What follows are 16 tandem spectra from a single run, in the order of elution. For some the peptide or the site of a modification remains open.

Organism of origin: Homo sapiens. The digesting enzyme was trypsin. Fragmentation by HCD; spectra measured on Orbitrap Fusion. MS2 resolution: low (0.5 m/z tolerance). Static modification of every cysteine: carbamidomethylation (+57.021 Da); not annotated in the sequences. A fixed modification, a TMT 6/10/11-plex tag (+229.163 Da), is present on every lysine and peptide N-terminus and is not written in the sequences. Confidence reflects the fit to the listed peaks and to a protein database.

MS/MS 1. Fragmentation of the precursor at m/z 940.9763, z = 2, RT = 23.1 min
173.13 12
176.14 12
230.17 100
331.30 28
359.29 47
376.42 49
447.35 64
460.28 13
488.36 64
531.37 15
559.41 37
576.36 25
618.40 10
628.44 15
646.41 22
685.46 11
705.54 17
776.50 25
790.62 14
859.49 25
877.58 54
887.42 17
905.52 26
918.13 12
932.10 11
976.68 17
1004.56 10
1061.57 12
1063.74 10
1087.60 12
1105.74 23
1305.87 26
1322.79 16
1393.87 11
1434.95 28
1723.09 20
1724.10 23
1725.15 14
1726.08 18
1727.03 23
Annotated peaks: [(376.42, "y1"), (447.35, "y2"), (576.36, "y3"), (705.54, "y4"), (776.50, "y5"), (877.58, "y6"), (976.68, "y7"), (1322.79, "y11"), (1393.87, "y12"), (359.29, "b1"), (488.36, "b2"), (559.41, "b3"), (646.41, "b4"), (790.62, "b6"), (905.52, "b7"), (1004.56, "b8"), (1105.74, "b9"), (859.49, "y6-H2O"), (628.44, "b4-H2O"), (685.46, "b5-H2O"), (887.42, "b7-H2O"), (1087.60, "b9-H2O"), (331.30, "a1"), (460.28, "a2"), (531.37, "a3"), (618.40, "a4 or y10++"), (932.10, "p-H2O++")]
Candidate: EEASGSS[Formyl]VTAEEAK
Estimated confidence: toss-up, 40%
Close rivals: EEASGS[Formyl]SVTAEEAK (toss-up, 40%); EEASGSSVT[Formyl]AEEAK (long shot, 10%)
Protein match: X-ray repair cross-complementing protein 5 (XRCC5, P13010)
Position in protein: 689-702
Neutral mass: 1879.938 Da

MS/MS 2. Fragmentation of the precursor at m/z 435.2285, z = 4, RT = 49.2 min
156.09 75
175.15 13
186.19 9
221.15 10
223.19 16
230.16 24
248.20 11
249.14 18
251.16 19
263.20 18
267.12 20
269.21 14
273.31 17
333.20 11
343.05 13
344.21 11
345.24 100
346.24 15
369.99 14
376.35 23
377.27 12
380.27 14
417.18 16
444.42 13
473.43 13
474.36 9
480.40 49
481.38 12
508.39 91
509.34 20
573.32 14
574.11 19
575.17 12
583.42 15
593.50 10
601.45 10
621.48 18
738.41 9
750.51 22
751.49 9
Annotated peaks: [(156.09, "y1"), (269.21, "y2"), (601.45, "y5"), (738.41, "y6"), (369.99, "y6++"), (345.24, "b1"), (508.39, "b2"), (621.48, "b3"), (750.51, "b4"), (444.42, "b5++"), (583.42, "y5-H2O"), (480.40, "a2"), (593.50, "a3"), (509.34, "b2 M+1"), (751.49, "b4 M+1")]
Candidate: DYIEHLHGQFLH
Estimated confidence: near certain, 99%
Monoisotopic mass: 1736.8837 Da
Share of listed intensity explained: 56%
Cleavages seen: 9 of 11
Protein match: 11-beta-hydroxysteroid dehydrogenase type 2 (HSD11B2, P80365)
Position in protein: 298-309
Neutral mass: 1736.885 Da
Termini: one end was not made by the enzyme

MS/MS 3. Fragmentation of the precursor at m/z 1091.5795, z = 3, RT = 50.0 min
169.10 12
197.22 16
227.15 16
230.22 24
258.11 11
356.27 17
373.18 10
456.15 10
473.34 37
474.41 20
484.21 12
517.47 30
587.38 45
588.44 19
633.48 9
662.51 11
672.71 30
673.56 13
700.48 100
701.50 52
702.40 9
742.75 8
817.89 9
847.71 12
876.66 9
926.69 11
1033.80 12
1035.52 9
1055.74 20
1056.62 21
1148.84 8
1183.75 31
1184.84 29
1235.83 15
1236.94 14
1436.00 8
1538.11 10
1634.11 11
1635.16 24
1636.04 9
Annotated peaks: [(847.71, "y3"), (1033.80, "y5"), (517.47, "y5++"), (1235.83, "y7"), (1436.00, "y9"), (1634.11, "y11"), (817.89, "y11++"), (473.34, "b3"), (587.38, "b4"), (700.48, "b5"), (926.69, "b7"), (1055.74, "b8"), (1183.75, "b9"), (1148.84, "y6 or b21++"), (588.44, "b4 M+1"), (701.50, "b5 M+1"), (1184.84, "b9 M+1"), (1236.94, "y7 M+1")]
Candidate: AGDNIPEEQPVASTPTTVSDGENKK isolated at M+1
Estimated confidence: very likely, 85%
Monoisotopic mass: 3270.7188 Da
Share of listed intensity explained: 60%
Cleavages seen: 11 of 24
Protein match: Thioredoxin-related transmembrane protein 2 (TMX2, Q9Y320)
Position in protein: 270-294
Neutral mass: 3271.717 Da (M+1 peak)

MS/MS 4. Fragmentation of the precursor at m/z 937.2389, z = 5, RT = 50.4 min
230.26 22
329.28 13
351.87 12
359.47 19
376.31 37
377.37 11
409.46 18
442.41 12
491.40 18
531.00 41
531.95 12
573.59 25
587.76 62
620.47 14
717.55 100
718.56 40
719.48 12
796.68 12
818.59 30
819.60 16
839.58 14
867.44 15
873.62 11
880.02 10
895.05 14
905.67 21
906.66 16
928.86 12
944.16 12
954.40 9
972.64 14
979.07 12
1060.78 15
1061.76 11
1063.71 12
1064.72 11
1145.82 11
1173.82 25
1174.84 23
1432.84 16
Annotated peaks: [(376.31, "y1"), (491.40, "y2"), (620.47, "y3"), (717.55, "y4"), (818.59, "y5"), (905.67, "y6"), (1063.71, "y8"), (351.87, "b2++"), (409.46, "b3++"), (1060.78, "b5"), (531.00, "b5++"), (1173.82, "b6"), (1145.82, "a6"), (359.47, "y4++ or y1-NH3"), (587.76, "b6++ or b1"), (377.37, "y1 M+1"), (718.56, "y4 M+1"), (819.60, "y5 M+1"), (1061.76, "b5 M+1"), (1174.84, "b6 M+1")]
Candidate: KDDENIPM[Oxidation]ETEETHLEETTESQQNGEEGTSTPEDK isolated at M+1
Estimated confidence: toss-up, 60%
Close rivals: KDDENIPM[Oxidation]ETEETHLEETTESQQN[Deamidated]GEEGTSTPEDK (long shot, 20%); KDDEN[Deamidated]IPM[Oxidation]ETEETHLEETTESQQNGEEGTSTPEDK (long shot, 5%)
Protein match: SWI/SNF-related matrix-associated actin-dependent regulator of chromatin subfamily E member 1 (SMARCE1, Q969G3)
Position in protein: 333-367
Neutral mass: 4681.158 Da (M+1 peak)

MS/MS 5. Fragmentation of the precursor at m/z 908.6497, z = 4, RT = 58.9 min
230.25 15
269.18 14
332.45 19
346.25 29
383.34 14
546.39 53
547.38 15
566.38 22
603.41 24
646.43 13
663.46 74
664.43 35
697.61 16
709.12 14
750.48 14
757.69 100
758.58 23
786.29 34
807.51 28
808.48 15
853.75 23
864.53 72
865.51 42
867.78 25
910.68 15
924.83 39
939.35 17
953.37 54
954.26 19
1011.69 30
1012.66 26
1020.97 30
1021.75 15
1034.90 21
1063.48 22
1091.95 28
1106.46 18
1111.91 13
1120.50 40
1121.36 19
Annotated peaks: [(346.25, "y4"), (566.38, "y6"), (663.46, "y7"), (332.45, "y7++"), (750.48, "y8"), (807.51, "y9"), (864.53, "y10"), (1011.69, "y11"), (697.61, "y16++"), (546.39, "b4"), (603.41, "b5"), (757.69, "b14++"), (786.29, "b15++"), (867.78, "b16++"), (924.83, "b17++"), (953.37, "b18++"), (1034.90, "b19++"), (1091.95, "b21++"), (646.43, "y7-NH3"), (547.38, "b4 M+1"), (664.43, "y7 M+1"), (808.48, "y9 M+1"), (865.51, "y10 M+1")]
Candidate: GGSDGYGSGR[Methyl]GFGDGYNGYGGGPGGGNFGGSPGYGGGR
Estimated confidence: long shot, 25%
Close rivals: GGSDGYGSGRGFGD[Methyl]GYNGYGGGPGGGNFGGSPGYGGGR (long shot, 5%)
Neutral mass: 3630.570 Da

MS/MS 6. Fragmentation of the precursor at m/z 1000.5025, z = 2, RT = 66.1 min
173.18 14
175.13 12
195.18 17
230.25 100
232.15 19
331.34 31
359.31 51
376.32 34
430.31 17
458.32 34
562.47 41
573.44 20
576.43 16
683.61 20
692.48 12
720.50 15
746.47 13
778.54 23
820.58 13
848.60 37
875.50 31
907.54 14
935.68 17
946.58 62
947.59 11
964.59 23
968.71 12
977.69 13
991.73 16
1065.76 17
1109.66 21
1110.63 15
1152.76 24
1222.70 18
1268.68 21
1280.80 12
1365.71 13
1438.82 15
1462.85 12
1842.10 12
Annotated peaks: [(376.32, "y1"), (562.47, "y2"), (778.54, "y4"), (907.54, "y5"), (964.59, "y6"), (1065.76, "y7"), (1152.76, "y8"), (1280.80, "y9"), (359.31, "b1"), (458.32, "b2"), (573.44, "b3"), (720.50, "b4"), (848.60, "b5"), (935.68, "b6"), (1222.70, "b9"), (1438.82, "b11"), (946.58, "y6-H2O"), (331.34, "a1"), (430.31, "a2"), (692.48, "a4"), (820.58, "a5"), (991.73, "p-H2O++")]
Candidate: EVS[Formyl]FQSTGESEWK
Estimated confidence: very likely, 90%
Monoisotopic mass: 1998.9940 Da
Share of listed intensity explained: 59%
Cleavages seen: 11 of 12
Protein match: Complement component 1 Q subcomponent-binding protein, mitochondrial (C1QBP, Q07021)
Position in protein: 208-220
Neutral mass: 1998.990 Da

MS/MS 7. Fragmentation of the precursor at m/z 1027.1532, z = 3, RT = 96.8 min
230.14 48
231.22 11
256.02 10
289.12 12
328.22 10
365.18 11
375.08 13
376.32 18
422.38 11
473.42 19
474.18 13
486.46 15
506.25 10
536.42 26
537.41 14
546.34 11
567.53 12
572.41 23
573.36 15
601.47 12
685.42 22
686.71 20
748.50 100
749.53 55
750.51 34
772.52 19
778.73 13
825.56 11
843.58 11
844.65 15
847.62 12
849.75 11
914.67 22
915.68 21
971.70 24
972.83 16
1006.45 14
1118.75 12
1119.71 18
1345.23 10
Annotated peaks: [(376.32, "y1"), (536.42, "y2"), (748.50, "y4"), (375.08, "y4++"), (847.62, "y5"), (473.42, "b2"), (572.41, "b3"), (685.42, "b4"), (772.52, "b5"), (843.58, "b6"), (914.67, "b7"), (971.70, "b8"), (825.56, "b6-H2O"), (1118.75, "b9 or y18++"), (749.53, "y4 M+1"), (972.83, "b8 M+1")]
Candidate: QDVISAAGFCQFSSSADCAVPDCK isolated at M+1
Estimated confidence: near certain, 99%
Monoisotopic mass: 3077.4298 Da
Share of listed intensity explained: 52%
Cleavages seen: 11 of 23
Protein match: Zinc finger protein castor homolog 1 (CASZ1, Q86V15)
Position in protein: 1540-1563
Neutral mass: 3078.438 Da (M+1 peak)

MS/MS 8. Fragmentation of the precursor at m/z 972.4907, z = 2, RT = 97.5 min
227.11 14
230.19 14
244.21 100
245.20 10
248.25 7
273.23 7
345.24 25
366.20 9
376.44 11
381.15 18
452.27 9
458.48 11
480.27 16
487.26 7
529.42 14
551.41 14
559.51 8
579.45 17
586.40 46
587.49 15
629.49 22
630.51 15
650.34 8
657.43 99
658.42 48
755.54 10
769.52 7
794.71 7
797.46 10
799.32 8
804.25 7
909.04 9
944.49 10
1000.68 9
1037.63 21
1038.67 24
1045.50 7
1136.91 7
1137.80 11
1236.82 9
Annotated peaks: [(244.21, "y2"), (458.48, "b2"), (529.42, "b3"), (586.40, "b4"), (657.43, "b5"), (1037.63, "b9"), (227.11, "y2-NH3"), (629.49, "a5"), (345.24, "y3 or b1"), (587.49, "b4 M+1"), (658.42, "b5 M+1")]
Candidate: DLAGAPPGEVVGCFTPQ
Estimated confidence: near certain, 99%
Monoisotopic mass: 1942.9662 Da
Share of listed intensity explained: 57%
Cleavages seen: 6 of 16
Protein match: Plakophilin-3 (PKP3, Q9Y446)
Position in protein: 557-573
Neutral mass: 1942.967 Da
Termini: one end was not made by the enzyme

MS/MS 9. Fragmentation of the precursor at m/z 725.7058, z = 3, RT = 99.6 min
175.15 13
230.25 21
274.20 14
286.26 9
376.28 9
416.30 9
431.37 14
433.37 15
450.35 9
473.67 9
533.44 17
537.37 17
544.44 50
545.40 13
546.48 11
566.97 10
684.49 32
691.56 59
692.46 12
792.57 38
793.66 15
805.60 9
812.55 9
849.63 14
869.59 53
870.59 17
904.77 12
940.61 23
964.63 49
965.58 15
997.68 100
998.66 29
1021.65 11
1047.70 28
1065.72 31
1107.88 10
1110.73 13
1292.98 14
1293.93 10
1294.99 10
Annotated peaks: [(175.15, "y1"), (450.35, "y3"), (537.37, "y4"), (684.49, "y5"), (812.55, "y6"), (869.59, "y7"), (940.61, "y8"), (997.68, "y9"), (1110.73, "y10"), (431.37, "b2"), (544.44, "b3"), (691.56, "b4"), (792.57, "b5"), (849.63, "b6"), (964.63, "b7"), (1065.72, "b8"), (533.44, "b8++"), (286.26, "y2-NH3"), (433.37, "y3-NH3"), (1047.70, "b8-H2O"), (545.40, "b3 M+1"), (793.66, "b5 M+1"), (870.59, "y7 M+1"), (965.58, "b7 M+1"), (998.66, "y9 M+1")]
Candidate: NSLFTGDTLGAGQFSFQR
Estimated confidence: near certain, 99%
Monoisotopic mass: 2174.0959 Da
Share of listed intensity explained: 80%
Cleavages seen: 15 of 17
Protein match: Sec1 family domain-containing protein 1 (SCFD1, Q8WVM8)
Position in protein: 238-255
Neutral mass: 2174.096 Da

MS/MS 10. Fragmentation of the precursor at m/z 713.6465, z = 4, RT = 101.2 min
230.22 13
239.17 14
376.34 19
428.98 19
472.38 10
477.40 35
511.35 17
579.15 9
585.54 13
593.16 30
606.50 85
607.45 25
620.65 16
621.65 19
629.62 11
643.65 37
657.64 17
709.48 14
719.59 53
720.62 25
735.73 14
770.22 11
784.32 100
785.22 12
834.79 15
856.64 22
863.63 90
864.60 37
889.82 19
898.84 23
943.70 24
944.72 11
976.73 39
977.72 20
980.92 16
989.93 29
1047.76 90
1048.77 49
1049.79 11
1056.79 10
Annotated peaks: [(376.34, "y1"), (477.40, "y2"), (606.50, "y3"), (719.59, "y4"), (856.64, "y5"), (428.98, "y5++"), (943.70, "y6"), (1056.79, "y7"), (657.64, "y10++"), (735.73, "y12++"), (784.32, "y13++"), (834.79, "y14++"), (472.38, "b2"), (585.54, "b3"), (863.63, "b5"), (976.73, "b6"), (1047.76, "b7"), (593.16, "b8++"), (643.65, "b9++"), (770.22, "b12++"), (898.84, "b15++"), (889.82, "b15-H2O++"), (709.48, "p-H2O++++"), (607.45, "y3 M+1"), (864.60, "b5 M+1"), (944.72, "y6 M+1"), (977.72, "b6 M+1"), (1048.77, "b7 M+1")]
Candidate: LT[Formyl]LYDIAHTPGVAADLSHIETK
Estimated confidence: very likely, 85%
Monoisotopic mass: 2850.5533 Da
Share of listed intensity explained: 83%
Cleavages seen: 16 of 21
Protein match: Malate dehydrogenase, mitochondrial (MDH2, P40926)
Position in protein: 53-74
Neutral mass: 2850.557 Da

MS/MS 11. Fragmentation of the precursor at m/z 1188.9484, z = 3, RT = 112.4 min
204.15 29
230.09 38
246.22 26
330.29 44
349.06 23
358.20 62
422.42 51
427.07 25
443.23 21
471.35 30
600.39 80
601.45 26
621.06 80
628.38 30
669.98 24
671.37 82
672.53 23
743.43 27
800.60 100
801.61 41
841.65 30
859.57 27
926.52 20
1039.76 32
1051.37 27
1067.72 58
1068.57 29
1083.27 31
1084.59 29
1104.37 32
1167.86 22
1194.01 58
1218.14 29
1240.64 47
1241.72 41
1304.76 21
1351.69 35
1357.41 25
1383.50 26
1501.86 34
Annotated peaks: [(246.22, "y2"), (1304.76, "y11"), (358.20, "b1"), (471.35, "b2"), (600.39, "b3"), (671.37, "b4"), (800.60, "b5"), (1067.72, "b8"), (330.29, "a1"), (443.23, "a2"), (926.52, "a7"), (601.45, "b3 M+1"), (672.53, "b4 M+1"), (801.61, "b5 M+1"), (1068.57, "b8 M+1")]
Candidate: QLEAEPGLPPVQPVFITVDPERDDVEAM[Oxidation]AR isolated at M+1
Estimated confidence: very likely, 90%
Monoisotopic mass: 3562.8180 Da
Share of listed intensity explained: 44%
Cleavages seen: 8 of 29
Protein match: Protein SCO2 homolog, mitochondrial (SCO2, O43819)
Position in protein: 150-179
Neutral mass: 3563.823 Da (M+1 peak)

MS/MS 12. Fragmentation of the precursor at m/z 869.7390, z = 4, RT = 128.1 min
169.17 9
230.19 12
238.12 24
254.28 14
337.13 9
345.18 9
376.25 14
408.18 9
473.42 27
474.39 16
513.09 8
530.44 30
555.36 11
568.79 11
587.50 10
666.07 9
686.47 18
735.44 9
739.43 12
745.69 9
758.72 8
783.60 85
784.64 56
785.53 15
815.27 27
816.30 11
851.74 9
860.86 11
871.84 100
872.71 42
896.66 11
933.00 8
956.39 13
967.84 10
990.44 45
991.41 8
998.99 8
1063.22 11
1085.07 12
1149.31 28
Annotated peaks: [(376.25, "y1"), (473.42, "y2"), (530.44, "y3"), (686.47, "y5"), (783.60, "y6"), (896.66, "y7"), (815.27, "b13++"), (871.84, "b14++"), (998.99, "b17++"), (990.44, "b17-H2O++ or b17-NH3++"), (784.64, "y6 M+1")]
Candidate: QTSAILQQHYGGDIPASVAELVALPGVGPK isolated at M+1
Estimated confidence: likely, 75%
Close rivals: QTSAILQQ[Deamidated]HYGGDIPASVAELVALPGVGPK (long shot, 5%); QTSAILQ[Deamidated]QHYGGDIPASVAELVALPGVGPK (long shot, 5%)
Protein match: Endonuclease III-like protein 1 (NTHL1, P78549)
Position in protein: 183-212
Neutral mass: 3474.927 Da (M+1 peak)

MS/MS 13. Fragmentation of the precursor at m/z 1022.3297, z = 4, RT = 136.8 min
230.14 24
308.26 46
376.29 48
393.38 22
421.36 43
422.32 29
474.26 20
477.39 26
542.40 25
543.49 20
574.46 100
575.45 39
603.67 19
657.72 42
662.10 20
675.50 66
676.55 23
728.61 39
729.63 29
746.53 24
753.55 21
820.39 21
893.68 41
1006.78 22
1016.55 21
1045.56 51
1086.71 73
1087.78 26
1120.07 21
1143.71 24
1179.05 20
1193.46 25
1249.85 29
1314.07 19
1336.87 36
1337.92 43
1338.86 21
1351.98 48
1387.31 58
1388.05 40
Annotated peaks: [(376.29, "y1"), (477.39, "y2"), (574.46, "y3"), (675.50, "y4"), (746.53, "y5"), (893.68, "y6"), (1006.78, "y7"), (1314.07, "y10"), (657.72, "y10++"), (542.40, "b4"), (728.61, "b5"), (1086.71, "b9"), (1249.85, "b10"), (1336.87, "b11"), (1045.56, "b16++"), (1120.07, "y28+++ or y8"), (575.45, "y3 M+1"), (676.55, "y4 M+1"), (1087.78, "b9 M+1")]
Candidate: LAGAWASEAYSPQGLKPVVSTEAPPIIFATPTK isolated at M+1
Estimated confidence: toss-up, 50%
Close rivals: LAGAWASEAYSPQ[Deamidated]GLKPVVSTEAPPIIFATPTK (long shot, 30%)
Protein match: Cytochrome c oxidase subunit 7A2-like, mitochondrial (COX7A2L, O14548)
Position in protein: 12-44
Neutral mass: 4085.290 Da (M+1 peak)

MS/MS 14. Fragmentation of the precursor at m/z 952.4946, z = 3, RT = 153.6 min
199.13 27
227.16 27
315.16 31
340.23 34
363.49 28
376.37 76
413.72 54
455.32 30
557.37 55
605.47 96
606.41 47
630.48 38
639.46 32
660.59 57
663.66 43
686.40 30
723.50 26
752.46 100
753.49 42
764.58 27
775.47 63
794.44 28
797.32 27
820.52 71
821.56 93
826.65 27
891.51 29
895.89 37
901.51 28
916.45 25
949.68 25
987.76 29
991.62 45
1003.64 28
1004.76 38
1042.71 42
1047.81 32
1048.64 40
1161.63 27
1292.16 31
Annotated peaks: [(376.37, "y1"), (723.50, "y4"), (820.52, "y5"), (949.68, "y6"), (1003.64, "y15++"), (605.47, "b3"), (752.46, "b4"), (606.41, "b3 M+1"), (753.49, "b4 M+1")]
Candidate: LFDFPPTPLEDQFEEPAEFK isolated at M+1
Estimated confidence: very likely, 90%
Monoisotopic mass: 2853.4519 Da
Share of listed intensity explained: 31%
Cleavages seen: 7 of 19
Protein match: Lysine-specific demethylase 6B (KDM6B, O15054)
Position in protein: 670-689
Neutral mass: 2854.462 Da (M+1 peak)

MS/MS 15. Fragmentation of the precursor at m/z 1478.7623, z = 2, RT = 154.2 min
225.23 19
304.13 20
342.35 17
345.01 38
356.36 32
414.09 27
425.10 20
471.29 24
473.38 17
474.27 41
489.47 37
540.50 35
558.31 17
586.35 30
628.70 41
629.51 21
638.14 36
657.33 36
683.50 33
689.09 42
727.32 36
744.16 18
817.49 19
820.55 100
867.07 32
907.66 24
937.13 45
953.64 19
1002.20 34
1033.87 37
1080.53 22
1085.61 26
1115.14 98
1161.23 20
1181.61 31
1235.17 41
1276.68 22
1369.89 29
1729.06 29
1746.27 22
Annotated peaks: [(489.47, "y4"), (345.01, "b1"), (473.38, "b2"), (586.35, "b3"), (657.33, "b4"), (820.55, "b5"), (907.66, "b6"), (471.29, "y4-H2O"), (1729.06, "y16-NH3"), (558.31, "a3")]
Candidate: DQIAYSDTSPFLILSEASLADLNSR isolated at M+1
Estimated confidence: very likely, 90%
Monoisotopic mass: 2954.5076 Da
Share of listed intensity explained: 27%
Cleavages seen: 7 of 24
Protein match: Mitochondrial amidoxime-reducing component 1 (MTARC1, Q5VT66)
Position in protein: 203-227
Neutral mass: 2955.510 Da (M+1 peak)

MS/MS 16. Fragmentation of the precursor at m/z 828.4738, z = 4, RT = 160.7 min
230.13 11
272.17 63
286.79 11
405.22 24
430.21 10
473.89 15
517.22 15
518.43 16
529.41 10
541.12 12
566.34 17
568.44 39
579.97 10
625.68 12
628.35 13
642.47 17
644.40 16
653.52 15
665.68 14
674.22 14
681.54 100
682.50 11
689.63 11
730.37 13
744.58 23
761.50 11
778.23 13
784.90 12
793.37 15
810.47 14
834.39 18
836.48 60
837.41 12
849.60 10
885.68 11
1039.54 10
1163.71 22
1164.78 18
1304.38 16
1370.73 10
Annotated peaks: [(272.17, "y2"), (642.47, "y6"), (836.48, "y8"), (568.44, "b4"), (681.54, "b5"), (653.52, "a5"), (682.50, "b5 M+1"), (837.41, "y8 M+1")]
Candidate: GPALLPPPPQM[Oxidation]LAPAFPPPLLLPPPTGDPR isolated at M+1
Estimated confidence: toss-up, 60%
Neutral mass: 3309.866 Da (M+1 peak)